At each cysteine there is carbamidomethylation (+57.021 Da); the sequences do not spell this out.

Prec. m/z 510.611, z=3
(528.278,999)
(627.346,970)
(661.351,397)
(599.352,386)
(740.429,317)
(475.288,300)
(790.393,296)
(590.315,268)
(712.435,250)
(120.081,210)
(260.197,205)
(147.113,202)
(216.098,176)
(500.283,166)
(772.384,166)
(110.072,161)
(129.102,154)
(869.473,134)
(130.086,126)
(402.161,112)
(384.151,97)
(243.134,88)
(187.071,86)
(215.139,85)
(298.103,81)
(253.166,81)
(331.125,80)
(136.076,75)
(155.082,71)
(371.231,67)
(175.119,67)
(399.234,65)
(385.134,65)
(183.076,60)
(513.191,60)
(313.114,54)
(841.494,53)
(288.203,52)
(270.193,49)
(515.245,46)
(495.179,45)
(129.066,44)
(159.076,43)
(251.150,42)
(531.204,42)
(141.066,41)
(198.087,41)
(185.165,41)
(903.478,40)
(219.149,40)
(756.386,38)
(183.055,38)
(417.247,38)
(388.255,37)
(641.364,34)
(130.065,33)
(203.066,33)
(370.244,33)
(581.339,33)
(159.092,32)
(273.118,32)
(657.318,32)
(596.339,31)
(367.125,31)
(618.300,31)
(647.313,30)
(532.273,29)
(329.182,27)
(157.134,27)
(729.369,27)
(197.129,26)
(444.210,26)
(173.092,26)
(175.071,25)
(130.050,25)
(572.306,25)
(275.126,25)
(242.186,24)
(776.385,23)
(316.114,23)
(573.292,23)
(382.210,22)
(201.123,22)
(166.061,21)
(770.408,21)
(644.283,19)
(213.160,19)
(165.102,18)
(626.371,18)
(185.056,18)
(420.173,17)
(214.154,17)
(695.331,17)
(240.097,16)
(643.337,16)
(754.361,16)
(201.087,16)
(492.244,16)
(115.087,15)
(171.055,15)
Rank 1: LREEVLEADSQIK
P(correct): 0.99
Runners-up: none close
Formula: C65H112N18O24; Explained intensity: 77%; Measured neutral mass: 1528.811 Da; Stretches of unproven order: L1-R2
Annotation: b4 (528.278) | b5 (627.346) | y6 (661.351) | a5 (599.352) | b6 (740.429) | y4 (475.288) | y7 (790.393) | y5 (590.315) | a6 (712.435) | y2 (260.197) | y1 (147.113) | internal SQ (216.098) | a4 (500.283) | y7-H2O (772.384) | y1-H2O (129.102) | b7 (869.473) | y1-NH3 (130.086) | internal ADSQ (402.161) | internal LE (243.134) | internal AD (187.071) | internal LE-CO (215.139) | internal EAD-H2O (298.103) | b2-NH3 (253.166) | internal DSQ (331.125) | y3-NH3 (371.231) | b3 (399.234) | internal EA-H2O (183.076) | internal DSQ-H2O (313.114) | b2 (270.193) | internal AD-CO (159.076) | internal SQ-H2O (198.087) | internal VL-CO (185.165) | y8 (903.478) | y3 (388.255) | internal DS (203.066) | y3-H2O (370.244) | internal SQI (329.182) | internal DSQI (444.210) | internal EA-CO (173.092) | internal DS-CO (175.071) | y5-H2O (572.306) | y2-H2O (242.186) | internal EAD (316.114) | y5-NH3 (573.292) | b3-NH3 (382.210) | internal VL (213.160) | internal DS-H2O (185.056) | y6-H2O (643.337) | internal EA (201.087)

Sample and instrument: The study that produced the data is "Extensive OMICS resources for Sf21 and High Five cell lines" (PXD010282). Species listed for the study: Spodoptera frugiperda and Trichoplusia ni. Peptides were generated by digestion with trypsin. Fragment peaks have been charge-reduced to 1+ wherever their charge could be determined.